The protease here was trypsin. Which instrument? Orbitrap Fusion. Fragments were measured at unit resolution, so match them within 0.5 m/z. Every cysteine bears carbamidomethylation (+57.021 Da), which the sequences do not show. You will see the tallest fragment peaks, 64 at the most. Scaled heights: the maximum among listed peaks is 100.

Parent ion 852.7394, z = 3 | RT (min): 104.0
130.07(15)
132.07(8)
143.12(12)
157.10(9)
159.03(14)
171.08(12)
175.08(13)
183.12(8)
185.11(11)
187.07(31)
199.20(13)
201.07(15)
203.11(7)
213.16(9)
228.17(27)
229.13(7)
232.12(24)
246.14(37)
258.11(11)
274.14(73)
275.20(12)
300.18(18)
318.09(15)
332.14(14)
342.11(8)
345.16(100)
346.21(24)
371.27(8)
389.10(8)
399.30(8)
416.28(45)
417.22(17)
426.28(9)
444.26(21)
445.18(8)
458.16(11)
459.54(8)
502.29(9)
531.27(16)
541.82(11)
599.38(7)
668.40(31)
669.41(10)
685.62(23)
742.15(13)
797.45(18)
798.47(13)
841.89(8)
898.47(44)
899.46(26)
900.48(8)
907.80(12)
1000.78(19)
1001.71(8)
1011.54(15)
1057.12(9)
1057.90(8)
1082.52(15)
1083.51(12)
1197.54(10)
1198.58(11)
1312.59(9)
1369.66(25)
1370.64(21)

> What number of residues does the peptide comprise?
24 amino acid residues.

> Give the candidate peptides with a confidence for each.
* SWAVLGEMAELGDDAITEHDAIGR, 0.99

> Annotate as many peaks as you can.
y1-H2O = 157.10; imm. W = 159.03; y1 = 175.08; y2 = 232.12; a2 = 246.14; b2 = 274.14; b3 or y3 = 345.16; y4 = 416.28; y4 isotope = 417.22; b4-H2O = 426.28; b4 = 444.26; b4 isotope = 445.18; y5 = 531.27; y10++ = 541.82; y6 = 668.40; y6 isotope = 669.41; y13++ = 685.62; y14++ = 742.15; y7 = 797.45; y16++ = 841.89; y8 = 898.47; y8 isotope = 899.46; y17++ = 907.80; y19++ = 1000.78; y9 = 1011.54; y20++ = 1057.12; y10 = 1082.52; y10 isotope = 1083.51; y11 = 1197.54; y12 = 1312.59; y13 = 1369.66; y13 isotope = 1370.64